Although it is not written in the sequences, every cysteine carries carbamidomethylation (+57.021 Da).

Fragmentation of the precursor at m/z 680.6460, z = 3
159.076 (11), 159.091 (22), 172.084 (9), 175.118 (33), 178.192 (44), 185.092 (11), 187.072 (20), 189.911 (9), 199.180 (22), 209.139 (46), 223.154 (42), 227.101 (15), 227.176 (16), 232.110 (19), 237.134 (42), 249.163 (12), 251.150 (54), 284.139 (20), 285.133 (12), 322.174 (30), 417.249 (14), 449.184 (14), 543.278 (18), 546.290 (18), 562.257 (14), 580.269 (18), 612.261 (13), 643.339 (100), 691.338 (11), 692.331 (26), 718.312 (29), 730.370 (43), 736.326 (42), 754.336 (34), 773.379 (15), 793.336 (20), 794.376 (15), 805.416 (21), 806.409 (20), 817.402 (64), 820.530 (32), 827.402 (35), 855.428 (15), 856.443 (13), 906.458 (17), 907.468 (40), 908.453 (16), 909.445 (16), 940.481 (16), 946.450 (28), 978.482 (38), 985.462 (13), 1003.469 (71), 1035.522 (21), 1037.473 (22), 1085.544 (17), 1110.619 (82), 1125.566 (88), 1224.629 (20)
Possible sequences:
1. EAEHLSSPWGESSPEELR [99%]
Mods: none | Mass error: -3.4 ppm | Matched intensity: 36% | Cleavages seen: 10 of 17 | Organism: Homo sapiens | Observed mass: 2038.916 Da | Order not shown by the fragments: E1-L5, P8-W9, E16-L17
Explained peaks:
159.076 11 ?
159.091 22 imm. W
172.084 9 ?
175.118 33 y1
178.192 44 ?
185.092 11 ?
187.072 20 ?
189.911 9 ?
199.180 22 ?
209.139 46 ?
223.154 42 ?
227.101 15 ?
227.176 16 ?
232.110 19 ?
237.134 42 ?
249.163 12 ?
251.150 54 ?
284.139 20 ?
285.133 12 ?
322.174 30 y5 2+
417.249 14 y3
449.184 14 b4-H2O
543.278 18 ?
546.290 18 y4
562.257 14 b5-H2O
580.269 18 b5
612.261 13 b11 2+
643.339 100 y5
691.338 11 ?
692.331 26 ?
718.312 29 ?
730.370 43 y6
736.326 42 b7-H2O
754.336 34 b7
773.379 15 ?
793.336 20 ?
794.376 15 ?
805.416 21 ?
806.409 20 ?
817.402 64 y7
820.530 32 ?
827.402 35 ?
855.428 15 ?
856.443 13 ?
906.458 17 ?
907.468 40 ?
908.453 16 ?
909.445 16 ?
940.481 16 ?
946.450 28 y8
978.482 38 ?
985.462 13 y9-H2O
1003.469 71 y9
1035.522 21 ?
1037.473 22 b9
1085.544 17 ?
1110.619 82 ?
1125.566 88 ?
1224.629 20 ?
Further peaks fit a co-eluting peptide: HVFAIFNTEQR [z=2] - b2 237.134, y6 794.376, y7 907.468, y9 1125.566, y10 1224.629

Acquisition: The biological material was derived from Homo sapiens. Sample details: material: retinal pigment epithelium, organelle-enriched fraction; clinical group: no AMD (Minnesota Grading System stage 1). Cleaved with trypsin. Acquired on Orbitrap Fusion Lumos.